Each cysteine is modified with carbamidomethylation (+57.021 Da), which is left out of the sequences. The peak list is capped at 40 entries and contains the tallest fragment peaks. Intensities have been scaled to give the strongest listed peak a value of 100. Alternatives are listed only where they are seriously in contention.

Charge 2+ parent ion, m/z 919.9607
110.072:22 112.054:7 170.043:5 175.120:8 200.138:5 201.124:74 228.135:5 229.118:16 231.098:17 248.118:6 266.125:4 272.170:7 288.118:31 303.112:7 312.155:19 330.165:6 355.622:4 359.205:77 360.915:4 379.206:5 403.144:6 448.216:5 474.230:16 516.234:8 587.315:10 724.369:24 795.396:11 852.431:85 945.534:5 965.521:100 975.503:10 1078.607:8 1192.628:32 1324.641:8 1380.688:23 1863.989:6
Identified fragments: 110.07 [imm H], 175.12 [y1], 200.14 [internal NI-CO], 201.12 [a2], 228.14 [internal NI], 229.12 [b2], 231.10 [internal TE], 266.13 [internal GAH], 272.17 [y2], 288.12 [internal TEG], 303.11 [internal GMN], 312.16 [b3-H2O], 330.17 [b3], 359.21 [y3], 379.21 [internal IGAH], 474.23 [y4], 516.23 [b5], 587.32 [y5], 724.37 [y6], 795.40 [y7], 852.43 [y8], 965.52 [y9], 1078.61 [y10], 1192.63 [y11], 1380.69 [y13]
Putative IDs:
  DITEGMNIIGAHIDSPR - high
Modified residues: none | Elemental formula: C77H127N23O27S | Monoisotopic mass: 1837.8992 Da | Explained intensity: 91% | Bonds covered: 15 of 16 | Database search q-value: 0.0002 | From protein: M18 family aminopeptidase (TPE_1815, S6A8R5) | Residues: 90-106 | Observed mass: 1837.907 Da

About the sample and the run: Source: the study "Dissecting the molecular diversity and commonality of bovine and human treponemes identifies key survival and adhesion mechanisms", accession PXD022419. Sample details: organism: Treponema pedis; material: cell pellet. Enzyme: trypsin. MS/MS acquired on Q Exactive.